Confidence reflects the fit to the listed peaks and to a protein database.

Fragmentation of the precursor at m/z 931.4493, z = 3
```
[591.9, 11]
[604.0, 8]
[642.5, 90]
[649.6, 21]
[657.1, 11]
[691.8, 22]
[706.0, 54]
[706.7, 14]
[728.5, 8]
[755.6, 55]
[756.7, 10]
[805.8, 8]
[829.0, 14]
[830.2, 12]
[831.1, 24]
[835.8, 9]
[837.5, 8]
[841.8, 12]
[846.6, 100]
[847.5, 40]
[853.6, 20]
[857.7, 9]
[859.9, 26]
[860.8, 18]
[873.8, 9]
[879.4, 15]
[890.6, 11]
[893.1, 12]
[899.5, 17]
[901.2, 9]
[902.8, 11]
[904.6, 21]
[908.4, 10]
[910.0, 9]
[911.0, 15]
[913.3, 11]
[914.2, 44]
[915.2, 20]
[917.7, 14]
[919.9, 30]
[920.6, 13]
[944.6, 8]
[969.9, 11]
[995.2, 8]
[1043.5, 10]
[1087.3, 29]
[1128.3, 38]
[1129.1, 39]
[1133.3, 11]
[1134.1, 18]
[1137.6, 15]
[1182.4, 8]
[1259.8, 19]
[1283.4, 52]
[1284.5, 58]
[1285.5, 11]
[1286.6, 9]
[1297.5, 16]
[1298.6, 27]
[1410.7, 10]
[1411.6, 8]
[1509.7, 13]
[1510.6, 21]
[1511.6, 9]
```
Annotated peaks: {"1283.4": "y11", "642.5": "y11^2+", "691.8": "y12^2+ +V", "805.8": "y14^2+ +DI", "913.3": "y16^2+ +TI", "649.6": "b12^2+", "1410.7": "b13 +I", "706.0": "b13^2+", "1509.7": "b14 +V", "755.6": "b14^2+", "853.6": "b8 or y15-18^2+", "1297.5": "y23^2+ or b12", "1411.6": "b13 13C"}
Peptide: VVTPNNEVDTIDIVPIEDGESYAM[Oxidation]R
Estimated confidence: 90%
Calculated mass: 2791.3222 Da | Backbone bonds with an ion: 5 of 24 | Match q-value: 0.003 | Taxon: Caenorhabditis elegans | Observed mass: 2791.326 Da | Order taken from the database: V1-D9, T10-I11, P15-R25

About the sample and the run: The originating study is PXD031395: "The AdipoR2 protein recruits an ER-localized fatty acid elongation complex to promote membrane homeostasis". The study covers Caenorhabditis elegans and Homo sapiens. Conditions of this sample: material: whole worms; genotype: HA::PAQR-2 (endogenous tag); extract: anti-HA immunoprecipitate; method: Orbitrap Fusion, CID ion trap. Enzymatic digestion was performed using trypsin. Fragmentation type: CID. The fragment scans are low resolution (about ±0.5 m/z).